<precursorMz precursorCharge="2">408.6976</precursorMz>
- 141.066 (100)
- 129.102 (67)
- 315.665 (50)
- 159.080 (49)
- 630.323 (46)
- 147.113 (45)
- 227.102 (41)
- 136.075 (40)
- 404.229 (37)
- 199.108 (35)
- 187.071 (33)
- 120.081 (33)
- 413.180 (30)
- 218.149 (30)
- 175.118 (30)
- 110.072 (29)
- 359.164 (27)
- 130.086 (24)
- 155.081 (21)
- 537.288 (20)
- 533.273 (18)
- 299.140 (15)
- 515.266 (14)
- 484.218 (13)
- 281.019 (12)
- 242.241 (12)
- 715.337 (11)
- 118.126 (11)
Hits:
1) ADPEWAK	0.99
Modified residues: none
Precursor mass error: -0.9 ppm
Explained intensity: 44%
Bond coverage: 5 of 6
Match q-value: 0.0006
Protein: Leucine--tRNA ligase (leuS, P07813)
Location: 469-475
Organism: Escherichia coli
Observed mass: 815.381 Da
Peak identities:
129.102  y1-H2O+
130.086  y1-NH3+
147.113  y1+
187.071  b2+
218.149  y2+
315.665  y5++
404.229  y3+
413.180  internal PEW
484.218  internal PEWA
533.273  y4+
630.323  y5+

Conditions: Proteolysis was carried out with trypsin. Spectrometer: Q Exactive HF.